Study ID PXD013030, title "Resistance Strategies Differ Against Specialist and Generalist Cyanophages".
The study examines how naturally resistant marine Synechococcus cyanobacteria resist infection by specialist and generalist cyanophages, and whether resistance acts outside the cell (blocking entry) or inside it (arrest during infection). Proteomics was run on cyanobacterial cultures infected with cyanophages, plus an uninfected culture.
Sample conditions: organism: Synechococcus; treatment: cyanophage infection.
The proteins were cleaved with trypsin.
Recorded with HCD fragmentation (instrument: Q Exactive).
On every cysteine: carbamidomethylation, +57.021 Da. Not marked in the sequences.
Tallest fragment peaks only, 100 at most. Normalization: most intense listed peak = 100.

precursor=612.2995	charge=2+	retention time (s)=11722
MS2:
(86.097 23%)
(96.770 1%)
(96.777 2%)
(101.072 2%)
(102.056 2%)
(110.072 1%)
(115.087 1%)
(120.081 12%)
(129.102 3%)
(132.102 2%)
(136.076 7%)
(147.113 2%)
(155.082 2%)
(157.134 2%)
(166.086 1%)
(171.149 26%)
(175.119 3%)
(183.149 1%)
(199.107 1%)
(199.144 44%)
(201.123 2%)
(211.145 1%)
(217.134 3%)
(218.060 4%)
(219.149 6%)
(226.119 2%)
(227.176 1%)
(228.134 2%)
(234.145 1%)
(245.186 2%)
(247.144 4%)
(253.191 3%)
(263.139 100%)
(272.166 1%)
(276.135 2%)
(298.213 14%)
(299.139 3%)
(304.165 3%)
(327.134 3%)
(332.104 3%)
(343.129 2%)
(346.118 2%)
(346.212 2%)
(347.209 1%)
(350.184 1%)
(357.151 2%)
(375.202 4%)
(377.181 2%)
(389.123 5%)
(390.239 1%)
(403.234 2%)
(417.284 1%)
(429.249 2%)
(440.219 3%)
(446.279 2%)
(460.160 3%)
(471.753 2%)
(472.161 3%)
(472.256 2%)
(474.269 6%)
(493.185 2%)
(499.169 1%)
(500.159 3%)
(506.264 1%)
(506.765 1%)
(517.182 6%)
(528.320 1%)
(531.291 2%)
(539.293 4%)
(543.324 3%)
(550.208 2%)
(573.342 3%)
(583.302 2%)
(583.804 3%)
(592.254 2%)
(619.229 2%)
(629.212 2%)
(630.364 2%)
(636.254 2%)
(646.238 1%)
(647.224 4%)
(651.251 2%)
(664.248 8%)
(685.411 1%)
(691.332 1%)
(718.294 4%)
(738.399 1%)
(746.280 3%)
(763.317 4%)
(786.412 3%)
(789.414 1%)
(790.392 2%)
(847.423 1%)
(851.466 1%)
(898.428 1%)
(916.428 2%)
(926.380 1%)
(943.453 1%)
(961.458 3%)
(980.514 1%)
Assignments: 166.086 is y1+, 263.139 is y2+, 377.181 is y3+, 651.251 is y6+, 926.380 is y9+, 199.144 is b2+, 298.213 is b3+, 573.342 is b6+, 630.364 is b7+, 790.392 is b8+, 847.423 is b9+, 961.458 is b10+, 943.453 is b10-H2O+, 171.149 is a2+, 218.060 is internal-GC, 219.149 is internal-VF-CO, 247.144 is internal-VF, 276.135 is internal-FGA, 304.165 is internal-VFG, 332.104 is internal-CGN, 346.118 is internal-GAGC, 346.212 is internal-VVF, 375.202 is internal-VFGA, 389.123 is internal-GCGN, 403.234 is internal-VVFG, 120.081 is Imm-F
Likeliest peptide: VVVFGAGCGNPF
Confidence: 99%
Mods: only the fixed ones; Molecular formula: C56H82N14O15S; Calculated mass: 1222.5805 Da; Residues whose order the peaks leave open: F4-A6